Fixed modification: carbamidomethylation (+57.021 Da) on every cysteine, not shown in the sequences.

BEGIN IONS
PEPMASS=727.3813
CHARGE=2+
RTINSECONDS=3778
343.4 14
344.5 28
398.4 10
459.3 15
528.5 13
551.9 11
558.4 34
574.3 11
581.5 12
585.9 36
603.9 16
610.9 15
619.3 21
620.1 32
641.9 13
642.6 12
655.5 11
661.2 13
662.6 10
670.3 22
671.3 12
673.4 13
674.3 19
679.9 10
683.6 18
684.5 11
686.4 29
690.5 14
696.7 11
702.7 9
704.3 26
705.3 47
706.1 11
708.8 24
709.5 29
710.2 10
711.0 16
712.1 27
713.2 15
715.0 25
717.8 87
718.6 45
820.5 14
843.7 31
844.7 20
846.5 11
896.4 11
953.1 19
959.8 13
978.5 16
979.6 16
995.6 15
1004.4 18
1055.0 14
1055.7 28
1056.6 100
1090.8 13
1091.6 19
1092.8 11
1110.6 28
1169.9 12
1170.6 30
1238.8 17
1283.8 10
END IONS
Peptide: AVLNPLCQVDYR[Label:13C(6)] (prob. 0.99)
Mods: a heavy SILAC label on R12; Error: -0.7 ppm; Explained intensity: 26%; Backbone bonds with an ion: 8 of 11; Order not shown by the fragments: A1-V2, P5-L6, Y11-R12
Assigned peaks:
mz,ion
398.4,b4
459.3,y3
558.4,y4
585.9,y9²⁺
642.6,y10²⁺
686.4,y5
846.5,y6
978.5,b9-NH3
995.6,b9
1056.6,y8
1110.6,b10
1170.6,y9
1283.8,y10

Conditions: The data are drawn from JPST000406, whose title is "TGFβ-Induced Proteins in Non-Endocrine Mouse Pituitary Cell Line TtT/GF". The sample was taken from Mus musculus. Conditions of this sample: strain: TtT/GF; material: cultured cells; silac mix: vehicle (light) and SB431542 TGFβ receptor I inhibitor (heavy); fraction: fraction 9. The sample was digested using trypsin. For these measurements the instrument was LTQ Orbitrap. Low-resolution MS/MS; allow 0.5 m/z on fragment masses.